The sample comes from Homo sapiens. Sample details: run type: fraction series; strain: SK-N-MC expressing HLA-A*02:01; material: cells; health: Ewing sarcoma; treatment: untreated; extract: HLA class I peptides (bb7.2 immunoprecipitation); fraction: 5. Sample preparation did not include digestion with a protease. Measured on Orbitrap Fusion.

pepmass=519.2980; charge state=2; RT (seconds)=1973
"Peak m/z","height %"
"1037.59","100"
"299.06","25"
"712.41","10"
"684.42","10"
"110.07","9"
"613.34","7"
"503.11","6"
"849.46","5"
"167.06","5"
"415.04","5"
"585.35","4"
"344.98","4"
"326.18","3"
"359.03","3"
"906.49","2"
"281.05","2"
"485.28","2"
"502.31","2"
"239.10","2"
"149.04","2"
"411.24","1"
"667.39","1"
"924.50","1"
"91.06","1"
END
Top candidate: RITNQVHGL [high, 95%]
Modified residues: none | Mass error: +3.5 ppm | Explained intensity: 72% | Cleavages seen: 5 of 8 | Organism: Homo sapiens | Precursor neutral mass: 1036.581 Da
Marked peaks: 110.07 [immonium H]; 326.18 [y3]; 485.28 [b4]; 585.35 [a5]; 613.34 [b5]; 684.42 [a6]; 712.41 [b6]; 849.46 [b7]; 906.49 [b8]; 1037.59 [precursor]